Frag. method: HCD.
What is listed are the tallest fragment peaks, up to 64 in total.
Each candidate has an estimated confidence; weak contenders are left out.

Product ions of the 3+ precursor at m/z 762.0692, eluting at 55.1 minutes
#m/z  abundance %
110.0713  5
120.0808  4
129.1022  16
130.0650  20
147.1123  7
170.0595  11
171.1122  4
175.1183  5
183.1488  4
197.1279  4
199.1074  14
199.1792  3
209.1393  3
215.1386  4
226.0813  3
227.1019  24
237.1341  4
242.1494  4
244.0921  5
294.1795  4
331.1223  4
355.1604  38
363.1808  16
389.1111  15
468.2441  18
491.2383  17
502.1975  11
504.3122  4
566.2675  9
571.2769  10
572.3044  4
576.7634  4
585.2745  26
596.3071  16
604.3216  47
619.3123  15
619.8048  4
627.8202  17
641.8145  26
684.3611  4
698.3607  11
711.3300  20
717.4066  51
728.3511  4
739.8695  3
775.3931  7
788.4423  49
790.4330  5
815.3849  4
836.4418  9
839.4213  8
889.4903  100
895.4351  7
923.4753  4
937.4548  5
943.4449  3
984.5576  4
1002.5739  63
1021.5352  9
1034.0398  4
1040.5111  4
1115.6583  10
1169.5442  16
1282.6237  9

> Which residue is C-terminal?
It is arginine (R).

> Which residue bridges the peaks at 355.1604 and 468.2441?
The peaks are 113.0837 apart, matching leucine or isoleucine (L/I) with residue mass 113.0841.

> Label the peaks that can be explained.
175.1183 y1
197.1279 int(LT-H2O)
199.1074 a2
215.1386 int(LT)
227.1019 b2
242.1494 int(QL)
244.0921 int(QD)
331.1223 int(SNE)
355.1604 b3
363.1808 y3
468.2441 b4
491.2383 y4
576.7634 b10-NH3 2+
585.2745 b10 2+
596.3071 b5
604.3216 y5
641.8145 b11 2+
698.3607 b12 2+
711.3300 b6
717.4066 y6
739.8695 b13-H2O 2+
775.3931 b14-H2O 2+
788.4423 y7
836.4418 y15-NH3 2+
839.4213 b7
889.4903 y8
984.5576 y9-H2O
1002.5739 y9
1115.6583 y10
1169.5442 b10
1282.6237 b11

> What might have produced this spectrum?
#1 PEQLQDKSNEILTAIIQGMR [firm, 99%]

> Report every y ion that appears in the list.
y1, y3, y4, y5, y6, y7, y8, y9 and y10.

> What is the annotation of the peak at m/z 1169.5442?
m/z 1169.5442, ion b10, the first 10 residues (PEQLQDKSNE), charge 1+.

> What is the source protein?
Importin subunit beta-1 (KPNB1, Q14974), residues 163 to 182.

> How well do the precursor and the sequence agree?
The calculated m/z is 762.0704, so the error is -1.5 ppm.